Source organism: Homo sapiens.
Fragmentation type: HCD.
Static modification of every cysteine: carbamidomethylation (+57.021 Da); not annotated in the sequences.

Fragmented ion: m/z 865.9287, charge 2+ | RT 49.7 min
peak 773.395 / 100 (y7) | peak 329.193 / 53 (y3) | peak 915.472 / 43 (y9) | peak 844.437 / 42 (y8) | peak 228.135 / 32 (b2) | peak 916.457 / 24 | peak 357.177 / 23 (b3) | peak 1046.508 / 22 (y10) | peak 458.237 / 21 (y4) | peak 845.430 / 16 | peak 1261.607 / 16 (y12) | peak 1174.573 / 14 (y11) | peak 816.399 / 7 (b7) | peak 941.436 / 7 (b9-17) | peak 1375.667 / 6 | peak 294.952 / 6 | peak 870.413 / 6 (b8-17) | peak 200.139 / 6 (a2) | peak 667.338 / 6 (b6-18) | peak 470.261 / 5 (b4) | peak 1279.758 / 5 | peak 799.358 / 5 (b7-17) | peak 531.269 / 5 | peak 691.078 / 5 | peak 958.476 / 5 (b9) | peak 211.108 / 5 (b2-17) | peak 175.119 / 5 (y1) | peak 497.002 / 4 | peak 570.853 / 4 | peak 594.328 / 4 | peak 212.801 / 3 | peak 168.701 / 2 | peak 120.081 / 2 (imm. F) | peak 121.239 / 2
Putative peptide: NLELSQMAAPAFEPGR (prob. 99%)
Elemental formula: C75H119N21O24S; Bond coverage: 11 of 15; Taxon: Homo sapiens; Observed mass: 1729.843 Da